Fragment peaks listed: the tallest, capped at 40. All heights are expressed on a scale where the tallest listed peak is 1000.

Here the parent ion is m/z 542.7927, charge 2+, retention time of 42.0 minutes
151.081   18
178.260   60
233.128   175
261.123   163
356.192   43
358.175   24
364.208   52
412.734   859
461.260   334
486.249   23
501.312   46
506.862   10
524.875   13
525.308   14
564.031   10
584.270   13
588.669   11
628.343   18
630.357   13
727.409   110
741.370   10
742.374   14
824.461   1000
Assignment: YPPPEVRNI - 0.99
Calculated mass: 1083.5713 Da
Precursor mass error: -0.4 ppm
Matched intensity: 92%
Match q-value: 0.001
Organism: Homo sapiens
Labelled peaks:
233.128 a2
261.123 b2
358.175 b3
364.208 y6++
412.734 y7++
461.260 y8++
501.312 y4
584.270 b5
630.357 y5
727.409 y6
824.461 y7

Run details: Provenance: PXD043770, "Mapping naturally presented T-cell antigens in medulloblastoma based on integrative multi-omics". In terms of species, the sample is from Homo sapiens. Recorded for this sample: material: brain tumor tissue; clinical group: medulloblastoma; extract: HLA class I immunoprecipitation (W6/32). No protease was added before measurement. The instrument was Orbitrap Fusion Lumos, and the fragmentation method was CID.